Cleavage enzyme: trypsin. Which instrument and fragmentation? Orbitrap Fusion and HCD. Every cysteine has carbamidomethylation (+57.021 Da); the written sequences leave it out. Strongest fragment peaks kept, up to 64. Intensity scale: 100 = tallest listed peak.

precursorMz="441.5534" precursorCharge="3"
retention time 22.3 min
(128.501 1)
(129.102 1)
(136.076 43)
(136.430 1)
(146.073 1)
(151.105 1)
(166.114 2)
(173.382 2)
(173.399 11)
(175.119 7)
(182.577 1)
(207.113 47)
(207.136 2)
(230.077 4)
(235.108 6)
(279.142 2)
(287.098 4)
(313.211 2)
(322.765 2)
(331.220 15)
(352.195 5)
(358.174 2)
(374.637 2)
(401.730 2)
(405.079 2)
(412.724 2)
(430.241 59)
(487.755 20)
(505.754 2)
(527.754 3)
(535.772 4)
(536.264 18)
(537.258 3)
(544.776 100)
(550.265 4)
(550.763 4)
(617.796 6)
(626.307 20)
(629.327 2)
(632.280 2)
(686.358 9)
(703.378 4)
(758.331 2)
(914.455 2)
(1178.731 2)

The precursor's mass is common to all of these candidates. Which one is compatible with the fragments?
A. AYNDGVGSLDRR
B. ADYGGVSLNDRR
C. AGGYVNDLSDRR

Candidate A: AYNDGVGSLDRR. b and y ions matched in the spectrum: 11 for A, 5 for B and 5 for C.

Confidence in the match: 99%
Assignments: 175.119: y1, 331.220: y2, 166.114: y2++, 703.378: y6, 352.195: y6++, 401.730: y7++, 430.241: y8++, 487.755: y9++, 544.776: y10++, 626.307: y11++, 235.108: b2, 313.211: y2-H2O, 686.358: y6-NH3, 535.772: y10-H2O++, 536.264: y10-NH3++, 617.796: y11-NH3++, 207.113: a2, 230.077: ND internal, 287.098: NDG internal, 136.076: imm(Y)